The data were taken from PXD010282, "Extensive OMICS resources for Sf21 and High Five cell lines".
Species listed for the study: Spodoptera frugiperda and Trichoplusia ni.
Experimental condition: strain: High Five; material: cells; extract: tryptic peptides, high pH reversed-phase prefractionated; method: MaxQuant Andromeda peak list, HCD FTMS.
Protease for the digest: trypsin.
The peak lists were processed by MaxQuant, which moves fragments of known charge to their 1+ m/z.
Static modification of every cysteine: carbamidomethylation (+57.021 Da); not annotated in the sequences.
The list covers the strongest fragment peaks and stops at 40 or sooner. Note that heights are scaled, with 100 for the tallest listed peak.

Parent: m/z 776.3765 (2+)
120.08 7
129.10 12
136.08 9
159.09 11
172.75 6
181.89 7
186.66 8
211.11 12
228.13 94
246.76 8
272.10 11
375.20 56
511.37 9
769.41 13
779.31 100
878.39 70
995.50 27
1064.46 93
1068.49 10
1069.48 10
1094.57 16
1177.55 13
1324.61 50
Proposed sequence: VQFLWVSSNNDDK
Match confidence: 90%
Backbone bonds with an ion: 5 of 12
Measured neutral mass: 1550.738 Da
Residues the ladder does not order: V1-Q2, S7-K13
Identified fragments:
120.08 → imm(F)
129.10 → y1-H2O
159.09 → imm(W)
211.11 → b2-NH3
228.13 → b2
375.20 → b3
779.31 → y7
878.39 → y8
1064.46 → y9
1177.55 → y10
1324.61 → y11